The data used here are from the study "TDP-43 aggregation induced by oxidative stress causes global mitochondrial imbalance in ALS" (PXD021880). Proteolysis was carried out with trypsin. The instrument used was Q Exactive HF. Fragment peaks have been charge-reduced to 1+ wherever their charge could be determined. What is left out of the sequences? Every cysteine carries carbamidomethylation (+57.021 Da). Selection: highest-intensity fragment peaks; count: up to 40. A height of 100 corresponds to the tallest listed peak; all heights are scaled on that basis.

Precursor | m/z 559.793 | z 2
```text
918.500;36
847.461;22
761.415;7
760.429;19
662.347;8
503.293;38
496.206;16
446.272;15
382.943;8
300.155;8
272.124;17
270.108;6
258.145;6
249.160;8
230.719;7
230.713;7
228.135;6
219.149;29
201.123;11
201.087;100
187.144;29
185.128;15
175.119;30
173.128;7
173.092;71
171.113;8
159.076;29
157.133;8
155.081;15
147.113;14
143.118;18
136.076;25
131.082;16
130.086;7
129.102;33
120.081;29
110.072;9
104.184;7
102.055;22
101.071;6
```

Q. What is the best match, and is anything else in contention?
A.
1. AEASGSLGGLTR, 99%

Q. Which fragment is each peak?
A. 201.087 (b2), 173.092 (a2), 503.293 (y5), 918.500 (y10), 175.119 (y1), 159.076 (int AS), 102.055 (imm E), 847.461 (y9), 760.429 (y8), 143.118 (int LG-CO), 272.124 (b3), 131.082 (int AS-CO), 446.272 (y4), 201.123 (int SL), 171.113 (int LG), 173.128 (int SL-CO), 258.145 (int GSL), 228.135 (int LGG)

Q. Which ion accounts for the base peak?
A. m/z 201.087 is due to b2, that is, the first 2 residues (AE), charge 1+.

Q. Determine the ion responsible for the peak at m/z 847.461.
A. m/z 847.461, ion y9, the last 9 residues (SGSLGGLTR), charge 1+.

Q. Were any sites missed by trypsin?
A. Count: 0.